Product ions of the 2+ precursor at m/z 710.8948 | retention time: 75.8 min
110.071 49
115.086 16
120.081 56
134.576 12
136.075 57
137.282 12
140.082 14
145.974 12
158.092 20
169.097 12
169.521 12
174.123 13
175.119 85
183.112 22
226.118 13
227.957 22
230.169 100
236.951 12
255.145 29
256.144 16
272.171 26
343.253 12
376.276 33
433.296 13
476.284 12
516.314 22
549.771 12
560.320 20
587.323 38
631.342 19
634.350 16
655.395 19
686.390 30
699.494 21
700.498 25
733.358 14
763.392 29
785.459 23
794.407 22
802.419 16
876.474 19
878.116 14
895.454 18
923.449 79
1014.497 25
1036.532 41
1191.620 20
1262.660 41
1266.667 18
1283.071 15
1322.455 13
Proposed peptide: (tmt)-LGC(cam)AYELIPR (99%)
Modifications: a TMT 6/10/11-plex tag on the N-terminus and carbamidomethylation on C3 | Molecular formula: C61[13C]4H106N15[15N]O17S | Monoisotopic mass: 1419.7747 Da | Matched intensity: 39% | Observed mass: 1419.775 Da
Peak assignments:
tag ion: 230.169
y1: 175.119
b6: 923.449
Imm-Y: 136.075
b7: 1036.532
y2-NH3: 255.145
y2: 272.171
b5: 794.407
y1-NH3: 158.092
b4: 631.342
a6: 895.454
b1: 343.253

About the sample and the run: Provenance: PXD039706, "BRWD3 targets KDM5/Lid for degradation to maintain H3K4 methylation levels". Sampled organism(s): Drosophila melanogaster. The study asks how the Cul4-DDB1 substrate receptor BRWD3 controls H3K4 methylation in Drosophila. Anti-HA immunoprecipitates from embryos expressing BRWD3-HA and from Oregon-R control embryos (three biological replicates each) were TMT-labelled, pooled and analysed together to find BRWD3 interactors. Experimental condition: material: embryos; time: 18-24 h after egg laying; extract: anti-HA immunoprecipitation; mixed conditions: BRWD3-HA IP and Oregon-R control IP, 3 replicates each. Enzyme: trypsin. Fragment spectra were generated by HCD and measured on Orbitrap Fusion.